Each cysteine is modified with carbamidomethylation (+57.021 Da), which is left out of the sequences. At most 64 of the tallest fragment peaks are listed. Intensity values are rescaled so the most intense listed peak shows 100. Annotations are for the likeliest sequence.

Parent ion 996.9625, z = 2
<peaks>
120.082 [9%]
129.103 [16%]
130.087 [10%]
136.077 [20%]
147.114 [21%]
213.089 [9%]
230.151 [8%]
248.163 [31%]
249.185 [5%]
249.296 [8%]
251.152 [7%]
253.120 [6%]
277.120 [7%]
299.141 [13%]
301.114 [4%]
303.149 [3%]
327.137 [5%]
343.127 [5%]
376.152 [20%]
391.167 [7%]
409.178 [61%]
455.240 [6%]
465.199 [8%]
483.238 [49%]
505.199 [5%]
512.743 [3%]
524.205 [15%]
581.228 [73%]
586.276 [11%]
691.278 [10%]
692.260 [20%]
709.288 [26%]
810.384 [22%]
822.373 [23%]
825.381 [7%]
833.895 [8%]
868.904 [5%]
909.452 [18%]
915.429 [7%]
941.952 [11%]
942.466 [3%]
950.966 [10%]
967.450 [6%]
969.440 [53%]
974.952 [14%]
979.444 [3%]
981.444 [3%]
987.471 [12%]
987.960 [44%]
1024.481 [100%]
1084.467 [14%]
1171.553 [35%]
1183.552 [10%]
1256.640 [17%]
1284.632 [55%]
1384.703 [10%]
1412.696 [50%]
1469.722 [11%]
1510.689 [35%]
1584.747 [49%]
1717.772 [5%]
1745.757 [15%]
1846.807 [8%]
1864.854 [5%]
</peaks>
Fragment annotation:
y1 +K 147.11
y2 +T 248.16
y6 709.29
y7 +L 822.37
y8 +F 969.44
y9 +D 1084.47
y10 +V 1183.55
y13 +PTE 1510.69
y14++ +R 833.90
y15++ +Y 915.43
b2 +YY 327.14
b3 +R 483.24
b6 +PTE 810.38
b7 +V 909.45
b8 +D 1024.48
b8++ 512.74
b9 +F 1171.55
b9++ 586.28
b10 +L 1284.63
b14 1745.76
b15 +T 1846.81
y1-H2O 129.10
y1-NH3 130.09
y2-H2O 230.15
y3-NH3 391.17
y6-H2O 691.28
y6-NH3 692.26
y14-NH3++ 825.38
a2 299.14
a3 455.24
a10 1256.64
a14 1717.77
parent-H2O++ 987.96
immonium F 120.08
immonium Y 136.08
Likeliest peptide: YYRPTEVDFLQ[Deamidated]GDCTK
P(correct): 0.99
Also possible: nothing close
Mods: deamidation on Q11
Chemical formula: C88H129N21O30S
Intensity explained: 63%
Bond coverage: 10 of 15
Protein's organism: Homo sapiens
Precursor neutral mass: 1991.910 Da

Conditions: Source species: Homo sapiens. Digestion of the proteins employed trypsin. Ion dissociation was performed by HCD.